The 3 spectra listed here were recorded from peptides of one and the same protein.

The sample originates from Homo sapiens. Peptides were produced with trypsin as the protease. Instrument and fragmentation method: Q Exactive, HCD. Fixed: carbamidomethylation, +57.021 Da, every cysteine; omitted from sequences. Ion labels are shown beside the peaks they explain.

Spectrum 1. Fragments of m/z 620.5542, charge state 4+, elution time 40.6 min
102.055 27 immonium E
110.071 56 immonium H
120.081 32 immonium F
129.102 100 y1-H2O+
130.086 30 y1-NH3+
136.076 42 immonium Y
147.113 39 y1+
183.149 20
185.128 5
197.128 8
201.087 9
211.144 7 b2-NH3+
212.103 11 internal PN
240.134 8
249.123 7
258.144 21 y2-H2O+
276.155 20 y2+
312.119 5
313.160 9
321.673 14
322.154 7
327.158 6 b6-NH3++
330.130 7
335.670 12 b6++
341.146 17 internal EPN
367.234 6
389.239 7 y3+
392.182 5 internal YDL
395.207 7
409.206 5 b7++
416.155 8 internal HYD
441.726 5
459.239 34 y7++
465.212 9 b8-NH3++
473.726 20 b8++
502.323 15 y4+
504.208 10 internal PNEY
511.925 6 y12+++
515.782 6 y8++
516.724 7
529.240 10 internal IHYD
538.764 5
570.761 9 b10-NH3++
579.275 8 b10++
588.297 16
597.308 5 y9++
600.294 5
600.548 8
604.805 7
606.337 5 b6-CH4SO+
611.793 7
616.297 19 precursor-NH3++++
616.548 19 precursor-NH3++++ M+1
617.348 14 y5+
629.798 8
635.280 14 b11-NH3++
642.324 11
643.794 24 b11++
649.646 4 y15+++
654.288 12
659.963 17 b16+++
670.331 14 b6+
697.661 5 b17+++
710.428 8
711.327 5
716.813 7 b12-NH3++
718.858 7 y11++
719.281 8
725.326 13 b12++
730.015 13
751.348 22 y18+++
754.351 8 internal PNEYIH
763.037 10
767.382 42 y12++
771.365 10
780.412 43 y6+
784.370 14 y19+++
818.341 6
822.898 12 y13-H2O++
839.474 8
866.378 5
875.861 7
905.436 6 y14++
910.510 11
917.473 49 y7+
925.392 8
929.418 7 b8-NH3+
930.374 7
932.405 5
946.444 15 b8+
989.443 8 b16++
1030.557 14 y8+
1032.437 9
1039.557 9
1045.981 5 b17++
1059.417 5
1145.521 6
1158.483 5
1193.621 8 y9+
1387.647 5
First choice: KVAM(+15.99)SHFEPNEYIHYDLLEK, very likely, 95%

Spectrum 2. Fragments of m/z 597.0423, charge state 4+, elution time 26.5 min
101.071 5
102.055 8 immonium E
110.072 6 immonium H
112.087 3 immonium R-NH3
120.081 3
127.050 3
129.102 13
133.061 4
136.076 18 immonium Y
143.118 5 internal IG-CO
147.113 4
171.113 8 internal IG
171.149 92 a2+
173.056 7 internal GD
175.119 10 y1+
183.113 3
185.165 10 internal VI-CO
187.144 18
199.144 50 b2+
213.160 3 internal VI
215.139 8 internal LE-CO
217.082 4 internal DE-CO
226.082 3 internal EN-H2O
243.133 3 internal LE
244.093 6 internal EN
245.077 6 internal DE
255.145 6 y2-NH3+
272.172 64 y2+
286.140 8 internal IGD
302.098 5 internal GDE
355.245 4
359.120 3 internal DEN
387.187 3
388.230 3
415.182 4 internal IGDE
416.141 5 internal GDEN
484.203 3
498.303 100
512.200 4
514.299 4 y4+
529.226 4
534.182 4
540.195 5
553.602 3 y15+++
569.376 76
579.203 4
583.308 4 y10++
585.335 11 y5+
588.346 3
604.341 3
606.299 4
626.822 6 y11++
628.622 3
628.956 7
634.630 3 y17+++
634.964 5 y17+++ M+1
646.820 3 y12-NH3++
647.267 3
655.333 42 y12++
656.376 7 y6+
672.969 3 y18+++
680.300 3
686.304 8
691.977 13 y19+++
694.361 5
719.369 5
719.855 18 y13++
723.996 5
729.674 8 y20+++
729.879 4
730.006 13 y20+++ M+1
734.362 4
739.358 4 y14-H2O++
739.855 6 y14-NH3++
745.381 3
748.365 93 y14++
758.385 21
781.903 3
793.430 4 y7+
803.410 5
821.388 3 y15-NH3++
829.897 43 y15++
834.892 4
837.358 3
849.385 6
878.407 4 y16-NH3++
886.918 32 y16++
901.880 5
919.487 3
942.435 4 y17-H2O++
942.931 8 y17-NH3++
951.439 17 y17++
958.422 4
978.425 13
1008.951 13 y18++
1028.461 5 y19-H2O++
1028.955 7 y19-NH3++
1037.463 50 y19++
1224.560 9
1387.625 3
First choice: VVIGDENYGEGSSREHAALEPR, near certain, 99%

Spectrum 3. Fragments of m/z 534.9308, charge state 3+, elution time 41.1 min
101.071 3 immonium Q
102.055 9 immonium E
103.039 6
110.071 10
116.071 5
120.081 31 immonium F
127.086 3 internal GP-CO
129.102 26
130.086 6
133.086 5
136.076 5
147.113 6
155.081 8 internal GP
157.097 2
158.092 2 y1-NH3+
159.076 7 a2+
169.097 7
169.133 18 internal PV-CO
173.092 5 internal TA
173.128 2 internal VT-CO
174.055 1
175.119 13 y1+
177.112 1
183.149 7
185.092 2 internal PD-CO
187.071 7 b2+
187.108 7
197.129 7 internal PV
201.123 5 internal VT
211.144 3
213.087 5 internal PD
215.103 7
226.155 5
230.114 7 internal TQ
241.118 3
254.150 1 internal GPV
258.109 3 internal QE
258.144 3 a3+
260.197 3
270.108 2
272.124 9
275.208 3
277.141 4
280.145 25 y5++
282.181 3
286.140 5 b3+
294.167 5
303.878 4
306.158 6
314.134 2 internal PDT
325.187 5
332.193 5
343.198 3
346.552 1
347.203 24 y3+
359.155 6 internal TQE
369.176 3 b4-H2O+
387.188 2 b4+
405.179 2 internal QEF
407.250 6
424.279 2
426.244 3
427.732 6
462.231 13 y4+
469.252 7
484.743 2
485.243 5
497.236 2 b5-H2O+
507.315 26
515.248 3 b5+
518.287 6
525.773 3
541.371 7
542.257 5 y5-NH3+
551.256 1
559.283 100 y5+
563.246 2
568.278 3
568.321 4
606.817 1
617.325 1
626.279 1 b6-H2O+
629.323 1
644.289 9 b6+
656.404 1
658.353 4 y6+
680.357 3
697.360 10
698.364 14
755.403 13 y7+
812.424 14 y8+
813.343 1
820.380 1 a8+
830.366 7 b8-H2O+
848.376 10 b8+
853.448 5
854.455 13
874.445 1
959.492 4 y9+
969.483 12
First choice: N(+0.98)AVTQEFGPVPDTAR, near certain, 99%

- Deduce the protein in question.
  Aconitate hydratase, mitochondrial (ACO2, Q99798).

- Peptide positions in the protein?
  KVAMSHFEPNEYIHYDLLEK (31-50), NAVTQEFGPVPDTAR (634-648), VVIGDENYGEGSSREHAALEPR (658-679).

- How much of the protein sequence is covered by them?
  Coverage = 57/780 residues = 7%.